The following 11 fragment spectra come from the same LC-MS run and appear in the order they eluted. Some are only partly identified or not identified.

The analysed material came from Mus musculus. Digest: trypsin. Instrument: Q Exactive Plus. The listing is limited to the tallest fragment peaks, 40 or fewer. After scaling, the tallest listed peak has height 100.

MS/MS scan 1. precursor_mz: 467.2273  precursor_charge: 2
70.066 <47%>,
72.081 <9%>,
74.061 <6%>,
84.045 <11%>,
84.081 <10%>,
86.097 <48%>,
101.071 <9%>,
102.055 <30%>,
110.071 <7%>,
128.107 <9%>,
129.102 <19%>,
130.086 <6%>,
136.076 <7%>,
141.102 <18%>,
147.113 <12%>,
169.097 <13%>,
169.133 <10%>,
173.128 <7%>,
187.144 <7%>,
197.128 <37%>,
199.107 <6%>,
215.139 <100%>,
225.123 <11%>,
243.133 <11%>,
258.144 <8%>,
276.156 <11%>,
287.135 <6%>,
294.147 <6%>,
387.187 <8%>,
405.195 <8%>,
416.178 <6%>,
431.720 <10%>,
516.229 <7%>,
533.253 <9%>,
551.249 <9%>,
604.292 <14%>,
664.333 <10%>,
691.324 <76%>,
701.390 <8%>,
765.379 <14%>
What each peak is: 147.113 y1 | 276.156 y2 | 405.195 y3 | 533.253 y4 | 604.292 y5 | 691.324 y6 | 243.133 b2 | 129.102 y1-H2O | 130.086 y1-NH3 | 258.144 y2-H2O | 387.187 y3-H2O | 516.229 y4-NH3 | 225.123 b2-H2O | 102.055 a1 | 215.139 a2 | 287.135 internal SAQ | 416.178 internal SAQE | 84.045 E-H2O immonium | 84.081 K-NH3 immonium | 86.097 L/I immonium | 101.071 Q immonium
Putative peptide: [Acetyl]-SLSAQEEK 85%

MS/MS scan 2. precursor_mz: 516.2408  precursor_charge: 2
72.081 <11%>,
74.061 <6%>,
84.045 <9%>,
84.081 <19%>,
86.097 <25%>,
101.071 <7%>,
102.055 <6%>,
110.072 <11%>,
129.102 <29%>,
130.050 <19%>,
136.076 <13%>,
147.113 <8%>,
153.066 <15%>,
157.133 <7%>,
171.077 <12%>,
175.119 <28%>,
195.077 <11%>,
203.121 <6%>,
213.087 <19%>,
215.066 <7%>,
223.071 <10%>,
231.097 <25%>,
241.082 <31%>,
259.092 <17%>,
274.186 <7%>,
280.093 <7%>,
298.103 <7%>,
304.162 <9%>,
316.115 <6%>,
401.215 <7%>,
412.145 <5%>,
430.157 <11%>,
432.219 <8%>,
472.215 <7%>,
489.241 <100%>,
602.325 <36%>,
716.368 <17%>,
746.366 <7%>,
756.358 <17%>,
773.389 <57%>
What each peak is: 175.119 y1 | 304.162 y2 | 432.219 y3 | 489.241 y4 | 602.325 y5 | 716.368 y6 | 773.389 y7 | 259.092 b2 | 316.115 b3 | 430.157 b4 | 472.215 y4-NH3 | 756.358 y7-NH3 | 241.082 b2-H2O | 298.103 b3-H2O | 412.145 b4-H2O | 130.050 a1 | 231.097 a2 | 74.061 T immonium | 84.045 E-H2O immonium | 86.097 L/I immonium | 101.071 Q immonium | 102.055 E immonium
Putative peptide: [Acetyl]-DTGNIGQER 85%

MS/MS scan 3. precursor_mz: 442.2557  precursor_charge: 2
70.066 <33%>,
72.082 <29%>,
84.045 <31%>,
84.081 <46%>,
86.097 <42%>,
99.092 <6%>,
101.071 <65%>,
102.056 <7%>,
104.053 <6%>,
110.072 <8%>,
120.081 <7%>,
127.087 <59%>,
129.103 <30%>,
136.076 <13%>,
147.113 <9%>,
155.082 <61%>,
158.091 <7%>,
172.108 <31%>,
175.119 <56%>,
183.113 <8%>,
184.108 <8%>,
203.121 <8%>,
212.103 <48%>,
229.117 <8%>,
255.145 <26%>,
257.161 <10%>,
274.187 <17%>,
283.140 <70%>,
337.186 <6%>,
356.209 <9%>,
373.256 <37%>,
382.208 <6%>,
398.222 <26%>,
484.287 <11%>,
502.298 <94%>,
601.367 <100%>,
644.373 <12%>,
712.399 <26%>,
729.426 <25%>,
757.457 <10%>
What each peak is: 175.119 y1 | 274.187 y2 | 373.256 y3 | 502.298 y4 | 601.367 y5 | 729.426 y6 | 155.082 b2 | 283.140 b3 | 382.208 b4 | 158.091 y1-NH3 | 257.161 y2-NH3 | 484.287 y4-H2O | 712.399 y6-NH3 | 356.209 y6-H2O²⁺ | 70.066 a1 | 127.087 a2 | 255.145 a3 | 229.117 internal VE | 72.082 V immonium | 84.045 E-H2O immonium | 101.071 Q immonium | 102.056 E immonium
Putative peptide: [Delta:H(2)C(2)]-AGQVEVVR 90%

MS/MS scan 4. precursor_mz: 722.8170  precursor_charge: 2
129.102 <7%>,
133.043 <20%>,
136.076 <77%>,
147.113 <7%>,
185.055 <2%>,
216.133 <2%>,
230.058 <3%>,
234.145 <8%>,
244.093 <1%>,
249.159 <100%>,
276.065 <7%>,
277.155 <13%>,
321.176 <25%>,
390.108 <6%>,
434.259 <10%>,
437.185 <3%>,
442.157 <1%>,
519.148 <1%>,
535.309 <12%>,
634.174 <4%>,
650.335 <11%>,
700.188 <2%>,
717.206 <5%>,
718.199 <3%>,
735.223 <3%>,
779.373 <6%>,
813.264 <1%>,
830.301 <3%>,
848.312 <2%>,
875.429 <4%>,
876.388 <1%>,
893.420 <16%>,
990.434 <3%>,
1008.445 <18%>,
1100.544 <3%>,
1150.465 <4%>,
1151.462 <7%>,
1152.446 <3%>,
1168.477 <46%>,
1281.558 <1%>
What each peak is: 147.113 y1 | 234.145 y2 | 321.176 y3 | 434.259 y4 | 535.309 y5 | 650.335 y6 | 779.373 y7 | 893.420 y8 | 1008.445 y9 | 1168.477 y10 | 1281.558 y11 | 277.155 b2 | 437.185 b3 | 129.102 y1-H2O | 216.133 y2-H2O | 876.388 y8-NH3 | 990.434 y9-H2O | 1150.465 y10-H2O | 249.159 a2 | 244.093 internal NQ[Deamidated] | 276.065 internal C[Carbamidomethyl]D | 390.108 internal C[Carbamidomethyl]DN | 519.148 internal C[Carbamidomethyl]DNQ[Deamidated] | 133.043 C(cam) immonium | 136.076 Y immonium
Putative peptide: YIC[Carbamidomethyl]DNQ[Deamidated]DTISSK 95% / YIC[Carbamidomethyl]DN[Deamidated]QDTISSK 5%

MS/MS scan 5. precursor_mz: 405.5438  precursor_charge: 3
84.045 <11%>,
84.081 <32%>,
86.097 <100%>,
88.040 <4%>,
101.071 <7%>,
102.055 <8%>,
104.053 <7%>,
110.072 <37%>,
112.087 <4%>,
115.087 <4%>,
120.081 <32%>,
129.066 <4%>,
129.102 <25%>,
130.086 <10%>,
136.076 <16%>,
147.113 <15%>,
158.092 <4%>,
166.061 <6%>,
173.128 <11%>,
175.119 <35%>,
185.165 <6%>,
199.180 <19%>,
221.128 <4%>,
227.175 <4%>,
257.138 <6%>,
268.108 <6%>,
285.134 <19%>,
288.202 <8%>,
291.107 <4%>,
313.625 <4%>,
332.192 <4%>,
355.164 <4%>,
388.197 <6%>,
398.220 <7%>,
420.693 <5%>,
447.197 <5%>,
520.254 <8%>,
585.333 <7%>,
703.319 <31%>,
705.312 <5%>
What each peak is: 147.113 y1 | 332.192 y3 | 703.319 y6 | 420.693 y7²⁺ | 227.175 b2 | 129.102 y1-H2O | 130.086 y1-NH3 | 199.180 a2 | 257.138 internal FH-CO | 285.134 internal FH | 398.220 internal LFH | 84.045 Q-NH3 immonium | 84.081 K-NH3 immonium | 86.097 L/I immonium | 101.071 Q immonium | 110.072 H immonium | 120.081 F immonium
Putative peptide: LLFHPNC[Carbamidomethyl]GQK selected as M+1 99%

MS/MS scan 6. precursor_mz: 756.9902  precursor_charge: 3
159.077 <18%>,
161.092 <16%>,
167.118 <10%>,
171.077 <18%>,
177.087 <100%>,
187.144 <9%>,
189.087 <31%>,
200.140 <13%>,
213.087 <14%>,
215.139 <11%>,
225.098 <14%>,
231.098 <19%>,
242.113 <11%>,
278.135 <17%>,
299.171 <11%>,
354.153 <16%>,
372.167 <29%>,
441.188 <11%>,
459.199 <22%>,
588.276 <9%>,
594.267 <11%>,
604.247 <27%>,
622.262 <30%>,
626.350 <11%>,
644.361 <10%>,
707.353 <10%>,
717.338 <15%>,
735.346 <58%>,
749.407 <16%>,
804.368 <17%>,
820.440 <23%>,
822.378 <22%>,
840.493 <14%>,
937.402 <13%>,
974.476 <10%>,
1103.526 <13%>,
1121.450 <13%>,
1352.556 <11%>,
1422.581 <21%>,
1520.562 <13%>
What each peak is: 177.087 y2 | 278.135 y3 | 749.407 y7 | 820.440 y8 | 372.167 b3 | 459.199 b4 | 622.262 b5 | 735.346 b6 | 822.378 b7 | 937.402 b8 | 1520.562 b13 | 159.077 y2-H2O | 354.153 b3-H2O | 441.188 b4-H2O | 604.247 b5-H2O | 717.338 b6-H2O | 804.368 b7-H2O | 1121.450 b10-H3PO4 | 1422.581 b13-H3PO4 | 594.267 a5 | 707.353 a6 | 161.092 internal TS-CO | 171.077 internal TS-H2O | 187.144 internal LT-CO | 189.087 internal TS | 200.140 internal AK | 213.087 internal TE-H2O | 215.139 internal LT | 225.098 internal SH | 231.098 internal TE
Putative peptide: FSHSYLSDS[Phospho]DTEAKLTETSA 80% / FSHSYLSDSDT[Phospho]EAKLTETSA 15%

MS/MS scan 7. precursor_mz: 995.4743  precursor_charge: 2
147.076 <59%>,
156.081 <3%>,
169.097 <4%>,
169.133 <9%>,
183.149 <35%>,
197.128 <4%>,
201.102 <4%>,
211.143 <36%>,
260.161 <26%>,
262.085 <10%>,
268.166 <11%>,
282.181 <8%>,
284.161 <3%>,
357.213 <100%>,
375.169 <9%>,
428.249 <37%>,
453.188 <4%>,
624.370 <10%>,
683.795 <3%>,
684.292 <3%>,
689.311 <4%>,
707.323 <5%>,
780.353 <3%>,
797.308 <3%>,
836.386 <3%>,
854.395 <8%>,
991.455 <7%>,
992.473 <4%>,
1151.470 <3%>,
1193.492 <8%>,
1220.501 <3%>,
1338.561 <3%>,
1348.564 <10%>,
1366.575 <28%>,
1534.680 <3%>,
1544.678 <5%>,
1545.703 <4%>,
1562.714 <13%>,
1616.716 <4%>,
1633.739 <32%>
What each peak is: 147.076 y1 | 260.161 y2 | 357.213 y3 | 428.249 y4 | 624.370 y6 | 707.323 b5 | 854.395 b6 | 991.455 b7 | 1151.470 b8 | 1366.575 b11 | 683.795 b11²⁺ | 1562.714 b13 | 1633.739 b14 | 453.188 b3-H2O | 689.311 b5-H2O | 836.386 b6-H2O | 1220.501 b9-H2O | 1348.564 b11-H2O | 1544.678 b13-H2O | 1616.716 b14-NH3 | 201.102 a1 | 169.097 internal AP | 169.133 internal PV-CO | 183.149 internal PL-CO | 197.128 internal PV | 211.143 internal PL | 268.166 internal APV | 282.181 internal APL | 684.292 b11²⁺ M+1
Putative peptide: [Acetyl]-WQNVHFHC[Carbamidomethyl]SGAPVAPLQ 90%

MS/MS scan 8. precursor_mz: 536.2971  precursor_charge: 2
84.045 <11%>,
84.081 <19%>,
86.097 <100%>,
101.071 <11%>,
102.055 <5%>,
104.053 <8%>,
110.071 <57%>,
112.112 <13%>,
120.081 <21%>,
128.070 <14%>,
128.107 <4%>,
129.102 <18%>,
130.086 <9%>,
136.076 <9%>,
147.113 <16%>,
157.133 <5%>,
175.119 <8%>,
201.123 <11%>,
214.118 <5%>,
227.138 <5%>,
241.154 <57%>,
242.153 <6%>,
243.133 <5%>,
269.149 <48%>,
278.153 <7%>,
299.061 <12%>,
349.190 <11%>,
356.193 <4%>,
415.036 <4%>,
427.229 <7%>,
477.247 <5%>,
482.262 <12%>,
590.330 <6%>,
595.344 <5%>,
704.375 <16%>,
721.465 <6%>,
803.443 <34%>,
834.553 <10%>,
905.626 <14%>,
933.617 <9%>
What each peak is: 147.113 y1 | 278.153 y2 | 349.190 y3 | 477.247 y4 | 590.330 y5 | 704.375 y6 | 803.443 y7 | 269.149 b2 | 482.262 b4 | 595.344 b5 | 129.102 y1-H2O | 130.086 y1-NH3 | 112.112 a1 | 241.154 a2 | 214.118 internal VN | 356.193 internal NLQ | 427.229 internal NLQA | 84.045 E-H2O immonium | 84.081 K-NH3 immonium | 86.097 L/I immonium | 101.071 Q immonium | 102.055 E immonium | 104.053 M immonium
Putative peptide: [Delta:H(2)C(2)]-LEVNLQAMK 85%

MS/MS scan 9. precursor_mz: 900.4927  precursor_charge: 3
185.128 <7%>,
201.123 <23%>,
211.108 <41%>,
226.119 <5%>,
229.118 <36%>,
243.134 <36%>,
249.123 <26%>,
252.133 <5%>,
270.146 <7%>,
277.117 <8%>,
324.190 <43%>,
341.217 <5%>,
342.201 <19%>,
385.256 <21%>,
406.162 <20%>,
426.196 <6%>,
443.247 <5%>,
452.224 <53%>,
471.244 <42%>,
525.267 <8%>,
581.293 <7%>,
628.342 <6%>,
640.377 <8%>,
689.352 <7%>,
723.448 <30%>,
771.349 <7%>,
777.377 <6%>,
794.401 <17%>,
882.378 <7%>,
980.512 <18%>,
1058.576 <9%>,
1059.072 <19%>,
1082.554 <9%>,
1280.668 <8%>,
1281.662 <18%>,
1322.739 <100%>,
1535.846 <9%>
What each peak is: 385.256 y3 | 723.448 y6 | 1322.739 y12 | 1535.846 y14 | 1058.576 y20²⁺ | 229.118 b2 | 342.201 b3 | 471.244 b4 | 211.108 b2-H2O | 324.190 b3-H2O | 201.123 a2 | 443.247 a4 | 226.119 internal PQ | 243.134 internal IE | 252.133 internal PTA-H2O | 270.146 internal PTA | 426.196 internal PVDN | 525.267 internal PVDNV | 581.293 internal PTAPVD | 1059.072 y20²⁺ M+1
Putative peptide: [Acetyl]-SVIEIPTAPVDNVPSAESKPQIPIR 40%

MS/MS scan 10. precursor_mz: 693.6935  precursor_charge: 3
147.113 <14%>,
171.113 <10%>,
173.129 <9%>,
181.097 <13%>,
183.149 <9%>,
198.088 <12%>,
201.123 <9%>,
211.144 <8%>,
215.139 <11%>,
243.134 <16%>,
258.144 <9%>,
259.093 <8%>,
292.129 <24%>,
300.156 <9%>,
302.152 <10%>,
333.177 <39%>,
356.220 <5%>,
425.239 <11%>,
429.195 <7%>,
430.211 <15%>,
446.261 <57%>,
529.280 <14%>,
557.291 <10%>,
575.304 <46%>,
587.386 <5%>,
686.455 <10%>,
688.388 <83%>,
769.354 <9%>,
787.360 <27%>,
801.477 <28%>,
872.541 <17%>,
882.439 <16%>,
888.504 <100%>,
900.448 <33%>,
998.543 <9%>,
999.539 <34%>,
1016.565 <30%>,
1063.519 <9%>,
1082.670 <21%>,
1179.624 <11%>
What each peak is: 147.113 y1 | 333.177 y3 | 446.261 y4 | 575.304 y5 | 688.388 y6 | 801.477 y7 | 888.504 y8 | 1016.565 y9 | 1179.624 y10 | 302.152 b2 | 430.211 b3 | 529.280 b4 | 787.360 b6 | 900.448 b7 | 1063.519 b8 | 258.144 y2-H2O | 557.291 y5-H2O | 998.543 y9-H2O | 999.539 y9-NH3 | 769.354 b6-H2O | 882.439 b7-H2O | 171.113 internal LG | 173.129 internal SL-CO | 201.123 internal SL | 215.139 internal EL-CO | 243.134 internal EL | 259.093 internal EE | 292.129 internal YQ | 300.156 internal ELG | 356.220 internal LLE | 429.195 internal ELGE
Putative peptide: [Acetyl]-MKQVEELYQSLLELGEK 70% / MK[Acetyl]QVEELYQSLLELGEK 10%

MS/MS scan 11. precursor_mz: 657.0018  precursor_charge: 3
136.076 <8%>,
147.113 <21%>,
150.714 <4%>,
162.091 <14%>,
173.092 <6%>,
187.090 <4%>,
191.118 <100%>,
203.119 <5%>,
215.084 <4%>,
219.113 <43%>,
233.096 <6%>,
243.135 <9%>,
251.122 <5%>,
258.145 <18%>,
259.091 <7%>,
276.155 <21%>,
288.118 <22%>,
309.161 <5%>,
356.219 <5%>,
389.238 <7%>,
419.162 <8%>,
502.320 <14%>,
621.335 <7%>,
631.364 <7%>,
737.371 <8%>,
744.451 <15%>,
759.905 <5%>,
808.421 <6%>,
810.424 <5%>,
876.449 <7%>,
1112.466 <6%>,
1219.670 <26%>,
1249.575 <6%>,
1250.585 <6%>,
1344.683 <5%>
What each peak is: 147.113 y1 | 276.155 y2 | 389.238 y3 | 502.320 y4 | 631.364 y5 | 744.451 y6 | 759.905 y13²⁺ | 810.424 y14²⁺ | 219.113 b2 | 1112.466 b10 | 258.145 y2-H2O | 191.118 a2 | 173.092 internal TA | 215.084 internal MT-H2O | 233.096 internal MT | 243.135 internal IE | 288.118 internal TAD | 356.219 internal LIE | 419.162 internal MTAD
Putative peptide: AFMTADLPNELIELLEK, carrying a sodium ion in place of a proton (+21.982 Da) at an undetermined site 90%